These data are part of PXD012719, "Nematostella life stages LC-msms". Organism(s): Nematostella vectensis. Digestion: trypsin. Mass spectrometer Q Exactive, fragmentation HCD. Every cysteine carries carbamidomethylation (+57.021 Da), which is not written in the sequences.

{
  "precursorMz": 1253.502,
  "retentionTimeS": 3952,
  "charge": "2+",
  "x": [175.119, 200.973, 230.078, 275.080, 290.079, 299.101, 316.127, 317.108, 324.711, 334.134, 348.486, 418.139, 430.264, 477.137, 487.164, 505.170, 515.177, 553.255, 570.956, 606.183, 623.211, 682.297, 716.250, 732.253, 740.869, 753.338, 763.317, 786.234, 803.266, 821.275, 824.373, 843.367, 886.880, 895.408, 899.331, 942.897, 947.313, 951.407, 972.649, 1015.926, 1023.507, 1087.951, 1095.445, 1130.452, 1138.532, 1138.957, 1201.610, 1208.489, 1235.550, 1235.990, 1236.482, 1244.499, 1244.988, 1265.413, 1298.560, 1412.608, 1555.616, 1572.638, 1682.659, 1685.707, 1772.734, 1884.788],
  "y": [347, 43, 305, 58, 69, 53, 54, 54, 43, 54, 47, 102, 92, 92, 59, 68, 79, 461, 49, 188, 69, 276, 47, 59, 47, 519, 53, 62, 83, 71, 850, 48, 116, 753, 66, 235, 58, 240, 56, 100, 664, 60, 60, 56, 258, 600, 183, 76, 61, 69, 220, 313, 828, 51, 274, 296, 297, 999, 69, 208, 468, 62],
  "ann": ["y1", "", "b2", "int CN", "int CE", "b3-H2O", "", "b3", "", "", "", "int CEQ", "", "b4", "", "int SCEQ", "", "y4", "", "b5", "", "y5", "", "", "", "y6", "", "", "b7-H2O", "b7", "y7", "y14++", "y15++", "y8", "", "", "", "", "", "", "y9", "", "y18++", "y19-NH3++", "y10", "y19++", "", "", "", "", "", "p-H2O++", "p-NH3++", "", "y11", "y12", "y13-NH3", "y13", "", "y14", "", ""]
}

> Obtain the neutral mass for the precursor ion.
The expression (m/z − 1.00728) × 2 evaluates to 2504.989 Da.

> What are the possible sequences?
NDSCEQSICNCDKAAAECFAR
Match confidence: confident, 99%

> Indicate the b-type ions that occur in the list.
b2, b3, b4, b5 and b7.

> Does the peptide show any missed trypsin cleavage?
It contains 1, located after K13.

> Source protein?
Phospholipase A2-like central domain-containing protein (NEMVEDRAFT_v1g29089, A7RYD8), residues 80 to 100; number of other genes with the same peptide: 1.